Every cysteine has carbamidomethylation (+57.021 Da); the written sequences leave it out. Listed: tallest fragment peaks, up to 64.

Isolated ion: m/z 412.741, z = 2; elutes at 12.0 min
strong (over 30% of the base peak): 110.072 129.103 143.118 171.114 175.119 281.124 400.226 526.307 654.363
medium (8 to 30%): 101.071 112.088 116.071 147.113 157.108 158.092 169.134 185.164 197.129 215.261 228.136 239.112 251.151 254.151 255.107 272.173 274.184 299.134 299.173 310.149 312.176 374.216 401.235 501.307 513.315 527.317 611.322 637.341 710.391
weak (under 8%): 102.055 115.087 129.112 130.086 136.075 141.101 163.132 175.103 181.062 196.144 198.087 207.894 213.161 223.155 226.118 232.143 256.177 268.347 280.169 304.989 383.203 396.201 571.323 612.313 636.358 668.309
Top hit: AVQITHR, probability 80%
Observed mass: 823.467 Da
Assignments: 101.071 Q immonium; 110.072 H immonium; 112.088 R-17 immonium; 129.112 R immonium; 143.118 a2; 157.108 y1-18; 158.092 y1-17; 171.114 b2; 175.119 y1; 239.112 TH internal; 299.173 b3; 312.176 y2; 396.201 y3-17; 526.307 y4; 636.358 y5-18; 637.341 y5-17; 654.363 y5

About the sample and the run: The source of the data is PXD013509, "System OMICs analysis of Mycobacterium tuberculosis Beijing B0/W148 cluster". Species of origin: Mycobacterium tuberculosis. Sample details: material: cells; medium: Middlebrook 7H9 with OADC; extract: whole-cell lysate, in-gel trypsin digest. The proteins underwent trypsin digestion. The measurements were made on Q Exactive.